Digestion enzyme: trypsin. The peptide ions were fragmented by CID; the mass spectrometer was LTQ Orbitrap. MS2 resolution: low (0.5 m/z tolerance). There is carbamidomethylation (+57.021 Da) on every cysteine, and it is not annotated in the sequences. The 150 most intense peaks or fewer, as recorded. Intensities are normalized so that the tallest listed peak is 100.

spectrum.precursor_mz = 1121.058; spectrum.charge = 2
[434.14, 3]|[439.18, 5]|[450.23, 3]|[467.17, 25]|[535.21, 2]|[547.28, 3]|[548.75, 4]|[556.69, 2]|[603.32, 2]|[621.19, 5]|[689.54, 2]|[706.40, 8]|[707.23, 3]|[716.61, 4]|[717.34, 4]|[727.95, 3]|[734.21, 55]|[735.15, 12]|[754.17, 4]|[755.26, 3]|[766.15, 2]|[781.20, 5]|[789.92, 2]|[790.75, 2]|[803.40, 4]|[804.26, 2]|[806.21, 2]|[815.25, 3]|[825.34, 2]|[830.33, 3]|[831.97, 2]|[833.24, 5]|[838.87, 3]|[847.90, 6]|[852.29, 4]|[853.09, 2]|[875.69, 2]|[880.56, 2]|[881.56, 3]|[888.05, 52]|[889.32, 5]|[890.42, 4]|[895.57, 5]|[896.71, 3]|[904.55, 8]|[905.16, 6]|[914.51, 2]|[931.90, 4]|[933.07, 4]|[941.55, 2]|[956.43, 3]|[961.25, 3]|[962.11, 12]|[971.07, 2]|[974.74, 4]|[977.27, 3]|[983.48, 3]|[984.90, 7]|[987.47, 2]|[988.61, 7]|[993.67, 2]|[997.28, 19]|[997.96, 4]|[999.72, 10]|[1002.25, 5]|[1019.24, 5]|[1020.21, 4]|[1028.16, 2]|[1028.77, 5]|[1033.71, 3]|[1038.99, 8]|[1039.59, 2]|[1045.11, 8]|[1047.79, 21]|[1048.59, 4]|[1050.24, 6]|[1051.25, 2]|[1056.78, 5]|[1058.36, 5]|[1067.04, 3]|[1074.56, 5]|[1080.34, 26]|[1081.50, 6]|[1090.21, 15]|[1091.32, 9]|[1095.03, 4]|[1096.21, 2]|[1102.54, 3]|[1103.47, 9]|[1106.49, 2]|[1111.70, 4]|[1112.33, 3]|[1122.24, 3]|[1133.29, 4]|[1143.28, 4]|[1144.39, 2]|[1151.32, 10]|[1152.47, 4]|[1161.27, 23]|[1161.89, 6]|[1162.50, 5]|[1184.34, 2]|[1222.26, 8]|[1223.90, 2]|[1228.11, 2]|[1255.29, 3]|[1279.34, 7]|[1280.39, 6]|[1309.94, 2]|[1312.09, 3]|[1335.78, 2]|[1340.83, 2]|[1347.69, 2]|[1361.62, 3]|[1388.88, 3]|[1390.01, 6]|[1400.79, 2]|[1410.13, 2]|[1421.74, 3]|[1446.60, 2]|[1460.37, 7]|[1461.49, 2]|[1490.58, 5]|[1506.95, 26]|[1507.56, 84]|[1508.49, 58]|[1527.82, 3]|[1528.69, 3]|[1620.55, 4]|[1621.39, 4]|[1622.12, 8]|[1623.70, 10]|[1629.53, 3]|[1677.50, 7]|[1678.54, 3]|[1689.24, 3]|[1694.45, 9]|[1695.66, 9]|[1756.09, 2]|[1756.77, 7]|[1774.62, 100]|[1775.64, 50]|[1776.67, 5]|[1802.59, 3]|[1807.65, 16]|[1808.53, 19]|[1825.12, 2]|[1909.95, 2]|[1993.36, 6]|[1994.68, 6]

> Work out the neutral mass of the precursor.
The neutral mass is 2240.101 Da, from (m/z − 1.00728) × 2.

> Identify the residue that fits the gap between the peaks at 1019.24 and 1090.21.
Difference 70.97, in line with alanine (A) (residue mass 71.04).

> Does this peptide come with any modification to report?
No, nothing to report.

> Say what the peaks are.
- y3, 434.14
- y6, 781.20
- y7, 852.29
- y9, 1080.34
- y10, 1151.32
- y11, 1222.26
- y12, 1279.34
- y14, 1507.56
- y15, 1620.55
- y17, 1774.62
- y17++, 888.05
- b5, 467.17
- b7, 621.19
- b8, 734.21
- b10, 962.11
- b11, 1019.24
- b12, 1090.21
- b13, 1161.27
- b16, 1460.37
- b17, 1623.70
- b18, 1694.45
- b19, 1807.65
- b20++, 997.28
- b21++, 1047.79
- b11-NH3, 1002.25
- b13-H2O, 1143.28
- b8 isotope, 735.15
- y7 isotope, 853.09
- b11 isotope, 1020.21
- y9 isotope, 1081.50
- b12 isotope, 1091.32
- y10 isotope, 1152.47
- y12 isotope, 1280.39
- b16 isotope, 1461.49
- y14 isotope, 1508.49
- y15 isotope, 1621.39
- y17 isotope, 1775.64
- b19 isotope, 1808.53

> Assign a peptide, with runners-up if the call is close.
ANSGHPGLPMGAAPMAYALWTK, very strong, 99%